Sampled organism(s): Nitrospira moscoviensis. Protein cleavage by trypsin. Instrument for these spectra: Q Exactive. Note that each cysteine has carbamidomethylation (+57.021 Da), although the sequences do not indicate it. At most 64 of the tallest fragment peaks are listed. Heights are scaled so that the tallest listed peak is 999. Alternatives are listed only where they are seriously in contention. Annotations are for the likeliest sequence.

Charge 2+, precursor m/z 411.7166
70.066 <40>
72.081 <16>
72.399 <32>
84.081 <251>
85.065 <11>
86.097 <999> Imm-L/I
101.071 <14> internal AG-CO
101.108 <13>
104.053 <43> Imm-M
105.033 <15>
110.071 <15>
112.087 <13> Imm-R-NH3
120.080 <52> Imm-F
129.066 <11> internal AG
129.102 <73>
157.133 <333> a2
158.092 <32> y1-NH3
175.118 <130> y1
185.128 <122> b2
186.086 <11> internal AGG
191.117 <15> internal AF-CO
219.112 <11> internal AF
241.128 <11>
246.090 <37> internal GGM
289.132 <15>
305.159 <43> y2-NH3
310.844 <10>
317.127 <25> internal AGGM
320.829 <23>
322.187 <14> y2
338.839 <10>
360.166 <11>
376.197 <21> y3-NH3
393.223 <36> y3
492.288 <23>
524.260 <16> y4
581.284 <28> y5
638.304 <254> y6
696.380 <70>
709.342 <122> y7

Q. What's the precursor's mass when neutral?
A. With 1.00728 as the proton mass, (m/z − 1.00728) × 2 = 821.419 Da.

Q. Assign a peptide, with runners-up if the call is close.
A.
1) LAGGMAFR (firm, 99%)

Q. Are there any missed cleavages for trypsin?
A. It has none.

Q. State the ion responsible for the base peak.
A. m/z 86.097 is due to Imm-L/I, that is, the immonium ion of leucine or isoleucine.